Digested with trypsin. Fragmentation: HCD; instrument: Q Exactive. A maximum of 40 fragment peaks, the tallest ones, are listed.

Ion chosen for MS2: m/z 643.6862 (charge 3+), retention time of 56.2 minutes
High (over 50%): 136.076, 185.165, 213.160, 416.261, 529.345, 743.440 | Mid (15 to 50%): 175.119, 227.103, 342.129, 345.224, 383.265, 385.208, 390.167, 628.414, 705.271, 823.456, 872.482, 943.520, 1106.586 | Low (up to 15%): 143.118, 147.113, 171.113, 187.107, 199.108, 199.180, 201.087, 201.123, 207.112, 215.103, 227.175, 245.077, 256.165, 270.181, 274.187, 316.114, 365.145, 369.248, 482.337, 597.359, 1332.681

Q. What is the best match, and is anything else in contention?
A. VIIGVDPEYAEDVLAAVR (confidence 99%)

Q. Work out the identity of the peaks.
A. immonium Y (136.076), internal-IG-CO (143.118), internal-IG (171.113), y1 (175.119), a2 (185.165), internal-VD-CO (187.107), internal-PE-CO (199.108), internal-II-CO (199.180), internal-AE (201.087), b2 (213.160), internal-VD (215.103), internal-PE (227.103), internal-II (227.175), internal-ED (245.077), internal-LAA (256.165), internal-IGV (270.181), y2 (274.187), internal-AED (316.114), internal-DPE (342.129), y3 (345.224), b4 (383.265), internal-IGVD (385.208), internal-PEY (390.167), y4 (416.261), b5 (482.337), y5 (529.345), b6 (597.359), y6 (628.414), internal-PEYAED (705.271), y7 (743.440), b8 (823.456), y8 (872.482), y9 (943.520), y10 (1106.586), y12 (1332.681)

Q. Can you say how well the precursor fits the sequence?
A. Since the calculated m/z is 643.6824, the error works out to +5.8 ppm.